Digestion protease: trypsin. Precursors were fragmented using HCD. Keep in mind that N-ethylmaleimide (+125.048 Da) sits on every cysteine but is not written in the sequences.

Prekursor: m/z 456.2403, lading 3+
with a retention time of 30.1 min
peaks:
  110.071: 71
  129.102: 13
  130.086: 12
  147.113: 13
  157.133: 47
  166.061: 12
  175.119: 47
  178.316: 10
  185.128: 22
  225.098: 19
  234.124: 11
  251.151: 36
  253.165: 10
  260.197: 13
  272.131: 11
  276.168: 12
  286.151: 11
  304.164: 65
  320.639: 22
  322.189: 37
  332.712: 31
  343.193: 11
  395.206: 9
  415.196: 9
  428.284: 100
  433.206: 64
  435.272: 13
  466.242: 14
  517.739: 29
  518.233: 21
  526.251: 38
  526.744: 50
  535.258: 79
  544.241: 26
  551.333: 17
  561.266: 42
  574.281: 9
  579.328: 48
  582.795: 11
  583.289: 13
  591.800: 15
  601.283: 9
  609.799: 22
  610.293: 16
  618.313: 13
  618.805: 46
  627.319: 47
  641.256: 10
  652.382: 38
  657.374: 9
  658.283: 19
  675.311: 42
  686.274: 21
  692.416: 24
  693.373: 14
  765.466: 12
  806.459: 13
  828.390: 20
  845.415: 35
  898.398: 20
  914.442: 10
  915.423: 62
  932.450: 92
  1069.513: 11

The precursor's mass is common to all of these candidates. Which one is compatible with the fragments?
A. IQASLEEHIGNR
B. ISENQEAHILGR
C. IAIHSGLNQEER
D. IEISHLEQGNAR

The peptide is IAIHSGLNQEER (C). Count of matched b and y ions: 2 for A, 2 for B, 16 for C and 2 for D.

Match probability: 99%
Ion assignments: 175.119 is y1; 304.164 is y2; 433.206 is y3; 561.266 is y4; 675.311 is y5; 845.415 is y7; 932.450 is y8; 1069.513 is y9; 535.258 is y9^2; 591.800 is y10^2; 627.319 is y11^2; 185.128 is b2; 435.272 is b4; 579.328 is b6; 692.416 is b7; 806.459 is b8; 286.151 is y2-H2O; 415.196 is y3-H2O; 544.241 is y4-NH3; 272.131 is y4-H2O^2; 658.283 is y5-NH3; 828.390 is y7-NH3; 914.442 is y8-H2O; 915.423 is y8-NH3; 526.251 is y9-H2O^2; 526.744 is y9-NH3^2; 582.795 is y10-H2O^2; 583.289 is y10-NH3^2; 618.313 is y11-H2O^2; 618.805 is y11-NH3^2; 157.133 is a2; 551.333 is a6; 225.098 is internal HS; 251.151 is internal IH; 322.189 is internal AIH; 395.206 is internal IHSG; 110.071 is immonium H